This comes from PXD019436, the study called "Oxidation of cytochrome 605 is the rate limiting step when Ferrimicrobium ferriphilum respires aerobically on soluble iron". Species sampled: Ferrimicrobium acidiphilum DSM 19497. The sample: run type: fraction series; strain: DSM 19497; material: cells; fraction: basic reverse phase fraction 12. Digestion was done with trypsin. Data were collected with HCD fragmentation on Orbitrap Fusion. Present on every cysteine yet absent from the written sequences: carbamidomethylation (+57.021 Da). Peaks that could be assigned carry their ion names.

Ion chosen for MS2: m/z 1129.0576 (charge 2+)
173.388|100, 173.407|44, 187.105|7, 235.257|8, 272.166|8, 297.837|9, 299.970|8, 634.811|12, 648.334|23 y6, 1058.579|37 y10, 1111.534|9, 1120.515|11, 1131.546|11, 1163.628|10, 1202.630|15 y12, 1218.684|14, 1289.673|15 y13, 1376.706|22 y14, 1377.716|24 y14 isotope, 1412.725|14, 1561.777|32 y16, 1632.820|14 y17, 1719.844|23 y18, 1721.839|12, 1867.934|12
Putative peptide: GGYLFSAGQSSGSPSLISSTTPR
Estimated probability: 90%
Mass error: -0.7 ppm; Bonds covered: 8 of 22; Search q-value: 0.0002; Measured neutral mass: 2256.101 Da; Residues whose order the peaks leave open: G1-F5, G8-Q9, G12-S13, P14-I17, S18-R23